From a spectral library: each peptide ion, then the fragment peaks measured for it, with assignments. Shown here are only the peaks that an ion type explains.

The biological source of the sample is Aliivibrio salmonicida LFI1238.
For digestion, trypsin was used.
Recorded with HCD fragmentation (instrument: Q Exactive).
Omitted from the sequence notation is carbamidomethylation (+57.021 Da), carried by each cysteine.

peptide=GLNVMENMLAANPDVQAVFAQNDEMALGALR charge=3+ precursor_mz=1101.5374
```
228.134; 13 <LN internal>
242.150; 7 <ALG internal>
285.155; 26 <b3>
288.203; 19 <y2>
299.171; 18 <VQA internal>
312.155; 20 <PDV internal>
327.130; 7 <NPD internal>
343.161; 7 <DVQ internal>
356.229; 14 <a4>
359.240; 12 <y3>
375.133; 10 <MEN internal>
384.224; 20 <b4>
416.261; 63 <y4>
426.198; 10 <NPDV internal>
440.214; 34 <PDVQ internal>
511.251; 27 <PDVQA internal>
529.346; 29 <y5>
600.383; 29 <y6>
610.322; 12 <PDVQAV internal>
644.306; 7 <b6>
731.423; 22 <y7>
741.321; 11 <b7-NH3>
860.465; 31 <y8>
872.362; 14 <b8-NH3>
889.390; 12 <b8>
975.495; 23 <y9>
985.444; 8 <b9-NH3>
1002.474; 9 <b9>
1056.482; 10 <b10-NH3>
1073.513; 15 <b10>
1089.536; 47 <y10>
1127.519; 9 <b11-NH3>
1199.578; 8 <y11-H2O>
1200.572; 22 <y11-NH3>
1217.593; 44 <y11>
1288.631; 67 <y12>
1418.676; 11 <y13-NH3>
1435.700; 100 <y13>
1534.769; 26 <y14>
1605.804; 21 <y15>
1733.865; 8 <y16>
```
Probability correct: 99%

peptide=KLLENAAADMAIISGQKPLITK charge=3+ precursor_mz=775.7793
```
169.134; 39 <b3-H2O²⁺>
173.129; 17 <IS-CO internal>
183.149; 22 <PL-CO internal>
199.181; 23 <LL-CO internal>
201.123; 19 <IS internal>
211.144; 28 <PL internal>
215.139; 18 <IT internal>
227.176; 16 <LL internal>
230.150; 13 <y2-H2O>
242.186; 12 <b2>
243.134; 16 <LE internal>
248.161; 52 <y2>
324.228; 21 <PLI internal>
355.270; 10 <b3>
361.245; 16 <y3>
452.323; 11 <KPLI internal>
463.752; 23 <b9²⁺>
484.314; 11 <b4>
486.299; 27 <y9²⁺>
529.271; 16 <b10²⁺>
542.841; 19 <y10²⁺>
564.790; 14 <b11²⁺>
571.382; 88 <y5>
669.395; 13 <b6>
699.477; 19 <y6>
884.560; 39 <y8>
926.495; 82 <b9>
971.589; 100 <y9>
1057.531; 23 <b10>
1084.673; 65 <y10>
1128.573; 91 <b11>
1197.759; 19 <y11>
1241.658; 44 <b12>
1354.746; 10 <b13>
```
Probability correct: 99%

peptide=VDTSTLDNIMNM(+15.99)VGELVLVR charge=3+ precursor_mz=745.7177
```
171.076; 4 <TS-H2O internal>
175.119; 24 <y1>
185.165; 5 <LV-CO internal>
187.071; 4 <GE internal>
187.108; 10 <a2>
187.144; 6 <TL-CO internal>
189.087; 4 <TS internal>
197.128; 4 <TL-H2O internal>
200.139; 6 <NI-CO internal>
201.123; 4 <LD-CO internal>
213.160; 6 <LV internal>
215.103; 22 <b2>
215.139; 6 <TL internal>
217.082; 7 <DT internal>
228.134; 5 <NI internal>
229.119; 4 <LD internal>
230.077; 9 <DN internal>
243.134; 4 <EL internal>
246.091; 6 <MN internal>
262.085; 13 <NM(+15.99) internal>
274.187; 11 <y2>
286.139; 4 <VGE internal>
298.140; 5 <b3-H2O>
300.155; 6 <GEL internal>
316.150; 7 <b3>
343.161; 12 <LDN internal>
370.244; 4 <y3-NH3>
385.172; 5 <b4-H2O>
387.271; 24 <y3>
393.126; 7 <MNM(+15.99) internal>
399.224; 5 <VGEL internal>
486.219; 6 <b5-H2O>
486.340; 21 <y4>
599.303; 4 <b6-H2O>
599.424; 23 <y5>
728.466; 13 <y6>
785.487; 100 <y7>
846.383; 4 <b8>
884.556; 34 <y8>
959.467; 8 <b9>
967.592; 6 <y9-CH4SO>
1031.595; 6 <y9>
1081.637; 12 <y10-CH4SO>
1145.637; 10 <y10>
1212.677; 8 <y11-CH4SO>
1276.674; 6 <y11>
```
Probability correct: 98%

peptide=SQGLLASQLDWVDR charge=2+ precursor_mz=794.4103
```
143.118; 7 <GL-CO internal>
159.092; 19 <immonium W>
171.113; 10 <GL internal>
175.119; 54 <y1>
186.087; 10 <QG internal>
198.087; 7 <b2-H2O>
199.071; 11 <b2-NH3>
216.098; 70 <b2>
255.108; 9 <b3-H2O>
256.093; 13 <b3-NH3>
269.124; 8 <ASQ-H2O internal>
273.119; 100 <b3>
284.196; 16 <GLL internal>
287.135; 7 <ASQ internal>
290.145; 13 <y2>
358.208; 29 <a4>
368.191; 10 <b4-H2O>
369.176; 7 <b4-NH3>
386.203; 21 <b4>
389.214; 11 <y3>
481.276; 7 <b5-H2O>
575.293; 51 <y4>
690.320; 14 <y5>
803.404; 15 <y6>
931.461; 12 <y7>
1018.495; 56 <y8>
1089.531; 69 <y9>
1202.615; 40 <y10>
1372.722; 20 <y12>
```
Probability correct: 99%